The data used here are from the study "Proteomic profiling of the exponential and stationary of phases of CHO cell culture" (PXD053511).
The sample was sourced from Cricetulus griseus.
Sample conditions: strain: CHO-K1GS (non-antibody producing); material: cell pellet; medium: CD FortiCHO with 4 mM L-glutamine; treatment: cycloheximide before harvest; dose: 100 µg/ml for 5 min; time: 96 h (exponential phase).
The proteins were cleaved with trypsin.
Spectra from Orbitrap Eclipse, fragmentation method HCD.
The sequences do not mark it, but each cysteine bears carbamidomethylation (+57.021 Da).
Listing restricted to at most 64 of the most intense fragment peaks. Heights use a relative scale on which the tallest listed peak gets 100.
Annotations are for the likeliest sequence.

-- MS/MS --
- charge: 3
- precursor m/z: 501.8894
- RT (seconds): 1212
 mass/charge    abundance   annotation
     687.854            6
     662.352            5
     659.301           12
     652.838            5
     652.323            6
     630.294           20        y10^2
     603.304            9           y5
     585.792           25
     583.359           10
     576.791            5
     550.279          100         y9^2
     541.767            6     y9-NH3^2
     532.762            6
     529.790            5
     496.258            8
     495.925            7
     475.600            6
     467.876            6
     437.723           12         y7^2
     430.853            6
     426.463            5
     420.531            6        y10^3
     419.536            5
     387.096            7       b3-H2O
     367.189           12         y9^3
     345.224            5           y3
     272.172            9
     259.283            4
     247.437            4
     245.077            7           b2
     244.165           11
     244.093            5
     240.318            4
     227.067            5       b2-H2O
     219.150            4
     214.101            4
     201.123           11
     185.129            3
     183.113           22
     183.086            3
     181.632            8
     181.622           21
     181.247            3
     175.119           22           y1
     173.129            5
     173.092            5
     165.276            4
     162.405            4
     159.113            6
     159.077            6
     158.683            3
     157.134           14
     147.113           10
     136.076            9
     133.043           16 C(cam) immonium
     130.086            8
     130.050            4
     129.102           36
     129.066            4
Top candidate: EDCPQDREELGR
How sure: 99%
Elemental formula: C58H94N20O25S
Monoisotopic mass: 1502.6420 Da
Precursor error: +2.9 ppm
Backbone bonds with an ion: 6 of 11
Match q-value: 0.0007
Stretches of unproven order: E1-D2, P4-Q5, D6-R7, L10-G11